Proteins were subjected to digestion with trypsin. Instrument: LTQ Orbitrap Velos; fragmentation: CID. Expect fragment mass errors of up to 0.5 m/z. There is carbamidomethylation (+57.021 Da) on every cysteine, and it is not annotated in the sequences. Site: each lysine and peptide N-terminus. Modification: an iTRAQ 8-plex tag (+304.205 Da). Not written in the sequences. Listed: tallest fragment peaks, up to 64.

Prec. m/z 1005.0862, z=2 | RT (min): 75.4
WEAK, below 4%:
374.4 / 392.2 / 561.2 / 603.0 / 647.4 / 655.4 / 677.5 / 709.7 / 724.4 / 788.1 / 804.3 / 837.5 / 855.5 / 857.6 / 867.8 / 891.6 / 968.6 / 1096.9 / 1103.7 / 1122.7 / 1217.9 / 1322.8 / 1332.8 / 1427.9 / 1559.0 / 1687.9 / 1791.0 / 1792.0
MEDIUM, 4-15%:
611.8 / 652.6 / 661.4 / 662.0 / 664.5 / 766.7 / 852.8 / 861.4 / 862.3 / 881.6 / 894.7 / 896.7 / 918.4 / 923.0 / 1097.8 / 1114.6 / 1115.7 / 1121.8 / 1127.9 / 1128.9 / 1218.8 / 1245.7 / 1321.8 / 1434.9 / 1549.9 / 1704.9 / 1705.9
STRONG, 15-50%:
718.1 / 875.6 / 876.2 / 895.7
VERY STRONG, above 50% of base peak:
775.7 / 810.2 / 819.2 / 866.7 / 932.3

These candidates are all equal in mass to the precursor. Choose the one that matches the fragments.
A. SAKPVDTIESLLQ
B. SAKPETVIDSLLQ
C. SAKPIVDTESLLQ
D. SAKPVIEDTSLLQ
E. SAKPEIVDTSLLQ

B, peptide SAKPETVIDSLLQ. Matched b and y ions by option: 9 for A, 14 for B, 9 for C, 12 for D and 11 for E.

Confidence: 99%
Matched peaks:
- b1, 392.2
- b7++, 661.4
- b8++, 718.1
- b9++, 775.7
- b10++, 819.2
- b11-H2O++, 866.7
- b11++, 875.6
- b3, 895.7
- b3 isotope, 896.7
- b12++, 932.3
- b5-H2O, 1103.7
- y10, 1114.6
- y10 isotope, 1115.7
- b5, 1121.8
- b5 isotope, 1122.7
- b7, 1321.8
- b7 isotope, 1322.8
- b8, 1434.9
- b9, 1549.9